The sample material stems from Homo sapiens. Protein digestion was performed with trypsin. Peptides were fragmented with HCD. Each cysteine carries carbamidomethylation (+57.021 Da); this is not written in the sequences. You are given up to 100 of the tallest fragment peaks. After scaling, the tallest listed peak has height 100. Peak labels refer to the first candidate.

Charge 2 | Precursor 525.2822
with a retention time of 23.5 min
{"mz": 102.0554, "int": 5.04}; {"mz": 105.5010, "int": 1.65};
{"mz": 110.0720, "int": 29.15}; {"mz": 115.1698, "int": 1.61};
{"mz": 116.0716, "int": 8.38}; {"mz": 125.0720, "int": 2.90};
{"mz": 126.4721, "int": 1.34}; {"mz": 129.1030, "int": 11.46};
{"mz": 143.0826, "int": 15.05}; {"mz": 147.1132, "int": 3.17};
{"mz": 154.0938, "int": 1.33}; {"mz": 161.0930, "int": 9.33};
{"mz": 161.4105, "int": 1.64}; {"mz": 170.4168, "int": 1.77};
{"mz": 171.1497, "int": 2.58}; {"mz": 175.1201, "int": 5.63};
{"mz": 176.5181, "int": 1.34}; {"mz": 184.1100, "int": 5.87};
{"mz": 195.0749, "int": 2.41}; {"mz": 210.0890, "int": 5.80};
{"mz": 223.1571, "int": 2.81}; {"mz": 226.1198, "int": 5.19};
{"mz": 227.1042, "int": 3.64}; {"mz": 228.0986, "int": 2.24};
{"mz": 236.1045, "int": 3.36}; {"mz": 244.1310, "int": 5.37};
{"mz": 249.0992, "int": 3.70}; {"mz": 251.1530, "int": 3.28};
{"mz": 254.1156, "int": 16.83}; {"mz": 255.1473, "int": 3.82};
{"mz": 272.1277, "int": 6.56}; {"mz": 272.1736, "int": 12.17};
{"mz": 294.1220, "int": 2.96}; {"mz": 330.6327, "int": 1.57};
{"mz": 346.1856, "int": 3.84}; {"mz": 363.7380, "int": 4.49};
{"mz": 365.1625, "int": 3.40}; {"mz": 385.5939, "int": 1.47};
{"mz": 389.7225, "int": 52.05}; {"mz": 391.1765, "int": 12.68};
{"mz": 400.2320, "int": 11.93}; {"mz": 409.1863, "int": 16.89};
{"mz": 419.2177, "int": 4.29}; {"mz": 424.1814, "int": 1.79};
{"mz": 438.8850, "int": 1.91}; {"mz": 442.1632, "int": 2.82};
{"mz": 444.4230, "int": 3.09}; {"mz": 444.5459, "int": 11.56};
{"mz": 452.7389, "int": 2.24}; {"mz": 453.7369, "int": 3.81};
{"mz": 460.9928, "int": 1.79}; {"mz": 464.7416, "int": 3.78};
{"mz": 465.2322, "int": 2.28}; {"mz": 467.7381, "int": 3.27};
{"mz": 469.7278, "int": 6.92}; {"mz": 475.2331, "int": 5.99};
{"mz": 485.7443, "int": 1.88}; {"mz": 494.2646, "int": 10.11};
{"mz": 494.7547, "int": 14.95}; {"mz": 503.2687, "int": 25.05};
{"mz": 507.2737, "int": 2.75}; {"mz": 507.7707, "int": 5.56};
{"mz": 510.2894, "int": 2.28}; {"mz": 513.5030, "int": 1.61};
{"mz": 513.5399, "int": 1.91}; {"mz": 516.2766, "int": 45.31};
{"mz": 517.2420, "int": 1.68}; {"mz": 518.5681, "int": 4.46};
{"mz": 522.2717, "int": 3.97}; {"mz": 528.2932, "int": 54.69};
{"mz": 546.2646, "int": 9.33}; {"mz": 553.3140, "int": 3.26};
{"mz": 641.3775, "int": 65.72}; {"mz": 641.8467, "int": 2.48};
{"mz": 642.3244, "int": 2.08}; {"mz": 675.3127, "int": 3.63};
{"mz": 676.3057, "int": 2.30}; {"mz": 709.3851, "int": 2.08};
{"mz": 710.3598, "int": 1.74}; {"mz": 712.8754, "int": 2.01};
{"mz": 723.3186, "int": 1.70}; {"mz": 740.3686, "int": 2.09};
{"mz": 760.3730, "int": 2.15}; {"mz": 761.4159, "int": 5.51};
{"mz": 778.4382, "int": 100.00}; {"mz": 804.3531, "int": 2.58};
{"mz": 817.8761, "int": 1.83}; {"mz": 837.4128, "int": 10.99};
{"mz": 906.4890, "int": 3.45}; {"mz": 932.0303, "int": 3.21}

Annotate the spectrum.
y_6+: 778.4382
y_5+: 641.3775
y_4+: 528.2932
y_6++: 389.7225
parent-H2O++: 516.2766
immonium H: 110.0720
b_3+: 409.1863
b_2-H2O+: 254.1156
b_3-H2O+: 391.1765
y_2+: 272.1736
y_3+: 400.2320
a_1+: 116.0716
b_2+: 272.1277
y_1+: 175.1201
y_6-NH3+: 761.4159
a_2+: 244.1310
internal QP: 226.1198
b_4+: 522.2717
y_2-NH3+: 255.1473
y_7+: 906.4890
internal HI: 251.1530
internal HI-CO: 223.1571
internal QHIQ: 507.2737
b_6-H2O+: 760.3730

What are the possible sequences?
- [Acetyl]-TQHIQQPR, probability 99%

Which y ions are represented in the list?
y1, y2, y3, y4, y5, y6 and y7.